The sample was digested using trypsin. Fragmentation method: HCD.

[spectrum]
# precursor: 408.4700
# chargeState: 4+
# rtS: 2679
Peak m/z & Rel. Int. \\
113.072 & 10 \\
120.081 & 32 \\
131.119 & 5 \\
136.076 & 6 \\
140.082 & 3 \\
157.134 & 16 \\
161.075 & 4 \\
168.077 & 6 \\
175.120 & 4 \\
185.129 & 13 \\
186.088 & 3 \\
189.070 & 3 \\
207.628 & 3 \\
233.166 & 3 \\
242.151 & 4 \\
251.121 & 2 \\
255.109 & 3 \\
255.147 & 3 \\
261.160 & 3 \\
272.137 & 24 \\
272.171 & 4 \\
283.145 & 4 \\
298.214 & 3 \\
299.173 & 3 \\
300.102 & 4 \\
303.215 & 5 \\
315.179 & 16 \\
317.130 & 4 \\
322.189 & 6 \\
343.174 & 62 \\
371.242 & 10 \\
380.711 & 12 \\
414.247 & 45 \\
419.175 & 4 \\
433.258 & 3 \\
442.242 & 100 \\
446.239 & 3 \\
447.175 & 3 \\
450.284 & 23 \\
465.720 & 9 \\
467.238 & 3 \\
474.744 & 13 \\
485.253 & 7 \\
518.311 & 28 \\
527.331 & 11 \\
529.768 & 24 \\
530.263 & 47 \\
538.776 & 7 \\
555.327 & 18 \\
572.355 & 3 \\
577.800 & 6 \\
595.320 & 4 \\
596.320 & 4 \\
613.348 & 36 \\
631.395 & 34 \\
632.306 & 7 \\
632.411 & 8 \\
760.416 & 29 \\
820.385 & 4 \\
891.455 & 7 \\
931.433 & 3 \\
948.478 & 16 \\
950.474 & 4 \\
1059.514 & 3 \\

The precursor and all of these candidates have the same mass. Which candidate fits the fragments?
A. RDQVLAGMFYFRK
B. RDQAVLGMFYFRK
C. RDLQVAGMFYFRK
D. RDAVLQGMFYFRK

D.

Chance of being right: 99%
Explained peaks:
  442.242 b_4
  343.174 b_3
  530.263 y_8-NH3++
  414.247 a_4
  613.348 y_4
  120.081 imm(F)
  760.416 y_5
  272.137 b_2
  450.284 y_3
  555.327 b_5
  948.478 y_7
  315.179 a_3
  474.744 y_7++
  380.711 y_5++
  527.331 a_5
  891.455 y_6
  538.776 y_8++
  136.076 imm(Y)
  303.215 y_2
  161.075 int GM-CO
  596.320 y_4-NH3
  242.151 int LQ
  317.130 int QGM
  595.320 y_9++
  299.173 int LQG
  1059.514 y_8-NH3
  189.070 int GM
  186.088 int QG
  433.258 y_3-NH3
  255.109 b_2-NH3